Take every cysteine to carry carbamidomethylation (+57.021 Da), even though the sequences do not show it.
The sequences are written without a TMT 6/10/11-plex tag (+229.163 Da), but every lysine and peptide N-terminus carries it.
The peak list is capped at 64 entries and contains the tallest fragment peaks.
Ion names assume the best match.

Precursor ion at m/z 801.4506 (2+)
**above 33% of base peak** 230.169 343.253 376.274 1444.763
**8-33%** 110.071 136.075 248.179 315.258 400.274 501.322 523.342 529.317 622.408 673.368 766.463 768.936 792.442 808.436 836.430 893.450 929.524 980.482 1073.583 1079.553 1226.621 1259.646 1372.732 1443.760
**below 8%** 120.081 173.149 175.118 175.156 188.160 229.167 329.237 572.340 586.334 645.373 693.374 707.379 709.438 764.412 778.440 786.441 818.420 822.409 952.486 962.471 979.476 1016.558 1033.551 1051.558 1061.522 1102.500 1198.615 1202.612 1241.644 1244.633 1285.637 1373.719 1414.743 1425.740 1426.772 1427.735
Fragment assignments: 376.274 (y1 +K), 523.342 (y2 +F), 622.408 (y3 +V), 709.438 (y4 +S), 766.463 (y5 +G), 929.524 (y6 +Y), 1016.558 (y7 +S), 1073.583 (y8 +G), 1202.612 (y9 +E), 1259.646 (y10 +G), 343.253 (b1 +L), 400.274 (b2 +G), 529.317 (b3 +E), 586.334 (b4 +G), 673.368 (b5 +S), 836.430 (b6 +Y), 893.450 (b7 +G), 980.482 (b8 +S), 1079.553 (b9 +V), 1226.621 (b10 +F), 818.420 (b6-H2O), 962.471 (b8-H2O), 315.258 (a1), 501.322 (a3), 645.373 (a5), 808.436 (a6), 952.486 (a8), 1051.558 (a9), 792.442 (precursor-H2O++), 120.081 (F immonium), 136.075 (Y immonium), 230.169 (whole tag)
Proposed sequence: LGEGSYGSVFK
Confidence: 99%
Chemical formula: C68[13C]8H118N14[15N]2O21
Calculated monoisotopic mass: 1600.8867 Da
Error: -0.0 ppm
Bonds covered: 10 of 10
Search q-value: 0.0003
Precursor neutral mass: 1600.887 Da

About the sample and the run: The sample material stems from Gallus gallus. The sample: strain: specific-pathogen-free chicken; material: bursa of Fabricius; fraction: 8. Protease: trypsin. Acquired on Q Exactive Plus with HCD.